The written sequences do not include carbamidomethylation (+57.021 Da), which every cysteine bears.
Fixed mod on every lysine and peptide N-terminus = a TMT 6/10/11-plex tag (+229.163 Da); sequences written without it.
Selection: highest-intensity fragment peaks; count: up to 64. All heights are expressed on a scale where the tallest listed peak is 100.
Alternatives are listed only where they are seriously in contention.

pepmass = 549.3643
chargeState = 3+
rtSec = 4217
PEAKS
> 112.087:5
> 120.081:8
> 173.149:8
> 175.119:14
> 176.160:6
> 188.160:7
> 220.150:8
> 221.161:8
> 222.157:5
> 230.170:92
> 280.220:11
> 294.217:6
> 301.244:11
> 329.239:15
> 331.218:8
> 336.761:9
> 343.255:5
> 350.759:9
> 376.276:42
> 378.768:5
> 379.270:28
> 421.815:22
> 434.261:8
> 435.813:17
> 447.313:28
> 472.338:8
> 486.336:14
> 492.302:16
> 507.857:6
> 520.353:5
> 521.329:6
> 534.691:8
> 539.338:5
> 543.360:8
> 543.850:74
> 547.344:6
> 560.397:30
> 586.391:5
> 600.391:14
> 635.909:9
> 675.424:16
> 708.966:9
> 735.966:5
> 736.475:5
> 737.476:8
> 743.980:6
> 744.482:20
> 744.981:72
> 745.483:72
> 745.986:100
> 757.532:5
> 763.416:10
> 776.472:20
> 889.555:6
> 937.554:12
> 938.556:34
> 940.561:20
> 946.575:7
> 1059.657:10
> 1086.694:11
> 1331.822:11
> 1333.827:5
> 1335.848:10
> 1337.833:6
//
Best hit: KLGLTDLAK - very high, 99%
Formula: C67[13C]12H139N14[15N]3O19
Theoretical neutral mass: 1645.0747 Da
Mass error: -2.2 ppm
Matched intensity: 42%
Backbone bonds with an ion: 8 of 8
Protein: Rubrerythrin (Synpcc7942_1649, Q31MP0)
Location: 35-43
Observed mass: 1645.071 Da
Stretches of unproven order: none
Assignments:
ion	m/z
intact tag	230.170
b1^2	294.217
b2^2	350.759
y1	376.276
b3^2	379.270
b4^2	435.813
y2	447.313
b5^2	486.336
y8-H2O^2	521.329
precursor-H2O^3	543.360
b6^2	543.850
y3	560.397
b7^2	600.391
b8^2	635.909
y4	675.424
b3	757.532
y5	776.472
y6	889.555
y7	946.575
y8	1059.657
b6	1086.694

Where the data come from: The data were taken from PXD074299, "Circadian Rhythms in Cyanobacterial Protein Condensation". In terms of species, the sample is from Synechococcus elongatus PCC 7942 = FACHB-805. Recorded for this sample: strain: PCC 7942; time: dusk; extract: soluble supernatant fraction. The protein sample was treated with trypsin for digestion. Instrument = Orbitrap Fusion Lumos; fragmentation = HCD.